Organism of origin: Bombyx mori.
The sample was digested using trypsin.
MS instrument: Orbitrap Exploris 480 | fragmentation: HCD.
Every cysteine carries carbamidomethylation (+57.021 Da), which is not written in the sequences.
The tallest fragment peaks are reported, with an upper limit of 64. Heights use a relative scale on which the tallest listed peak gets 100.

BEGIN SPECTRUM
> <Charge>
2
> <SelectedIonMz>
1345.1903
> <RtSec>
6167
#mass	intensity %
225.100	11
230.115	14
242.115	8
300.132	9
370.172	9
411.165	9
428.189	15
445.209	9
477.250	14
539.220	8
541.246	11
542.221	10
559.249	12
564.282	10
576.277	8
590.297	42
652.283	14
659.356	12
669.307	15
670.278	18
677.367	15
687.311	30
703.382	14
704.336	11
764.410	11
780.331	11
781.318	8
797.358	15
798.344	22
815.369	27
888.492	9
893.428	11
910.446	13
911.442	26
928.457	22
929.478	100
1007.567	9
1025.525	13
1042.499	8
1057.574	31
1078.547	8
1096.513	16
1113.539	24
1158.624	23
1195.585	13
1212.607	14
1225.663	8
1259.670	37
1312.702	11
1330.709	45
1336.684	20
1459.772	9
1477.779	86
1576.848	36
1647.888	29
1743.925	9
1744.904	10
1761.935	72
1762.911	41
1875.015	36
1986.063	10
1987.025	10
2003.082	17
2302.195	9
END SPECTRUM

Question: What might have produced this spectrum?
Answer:
1) SATQGNQQINAVFATTKPEIHSLSF [99%]

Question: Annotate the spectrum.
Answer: 225.100: int HS; 230.115: int TQ; 242.115: b3-18; 300.132: int QGN; 370.172: b4-18; 428.189: int QGNQ; 445.209: b5; 477.250: int PEIH; 542.221: b6-17; 559.249: b6; 564.282: int PEIHS; 590.297: y5; 670.278: b7-17; 677.367: int PEIHSL; 687.311: b7; 703.382: y6; 797.358: b8-18; 798.344: b8-17; 815.369: b8; 910.446: b9-18; 928.457: b9; 929.478: y8; 1042.499: b10; 1057.574: y9; 1096.513: b11-17; 1113.539: b11; 1158.624: y10; 1195.585: b12-17; 1212.607: b12; 1259.670: y11; 1312.702: y12-18; 1330.709: y12; 1336.684: precursor-17^2; 1459.772: y13-18; 1477.779: y13; 1576.848: y14; 1647.888: y15; 1743.925: y16-18; 1744.904: y16-17; 1761.935: y16; 1875.015: y17; 1986.063: y18-17; 2003.082: y18; 2302.195: y21

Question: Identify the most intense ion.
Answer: m/z 929.478 is labelled y8, which refers to the last 8 residues (PEIHSLSF), charge 1+.

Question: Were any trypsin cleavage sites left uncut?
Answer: Zero.